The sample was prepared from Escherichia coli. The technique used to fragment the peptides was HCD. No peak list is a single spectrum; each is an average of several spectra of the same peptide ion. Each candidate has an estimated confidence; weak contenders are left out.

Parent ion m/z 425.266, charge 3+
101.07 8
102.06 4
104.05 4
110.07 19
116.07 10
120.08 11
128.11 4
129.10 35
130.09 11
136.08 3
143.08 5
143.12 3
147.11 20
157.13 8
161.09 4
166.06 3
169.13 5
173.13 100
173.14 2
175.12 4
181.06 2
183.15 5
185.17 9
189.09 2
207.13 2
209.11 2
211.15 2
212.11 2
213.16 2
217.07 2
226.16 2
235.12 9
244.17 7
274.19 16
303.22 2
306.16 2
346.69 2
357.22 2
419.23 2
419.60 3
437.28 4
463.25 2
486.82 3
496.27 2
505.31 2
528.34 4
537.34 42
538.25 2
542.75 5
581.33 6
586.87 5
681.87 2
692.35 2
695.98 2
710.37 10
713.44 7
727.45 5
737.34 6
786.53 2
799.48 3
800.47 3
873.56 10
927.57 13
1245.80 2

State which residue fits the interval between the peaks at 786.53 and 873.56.
Observed difference: 87.03. Matching residue: serine (S). Residue mass: 87.03.

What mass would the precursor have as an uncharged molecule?
1272.776 Da, where the mass equals 3 times (m/z − 1.00728).

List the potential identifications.
TVTVSLRELKK - 99%

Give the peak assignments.
173.13 (a2), 537.34 (y9++), 129.10 (y1-H2O), 147.11 (y1), 130.09 (y1-NH3), 873.56 (y7), 586.87 (y10++), 437.28 (y7++), 528.34 (y9-H2O++), 102.06 (immonium E), 486.82 (y8++), 357.22 (SLR internal), 786.53 (y6)

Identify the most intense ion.
m/z 173.13: a2, the first 2 residues (TV), charge 1+, minus CO.

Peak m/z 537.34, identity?
The peak at m/z 537.34 belongs to y9++, i.e. the last 9 residues (TVSLRELKK), charge 2+.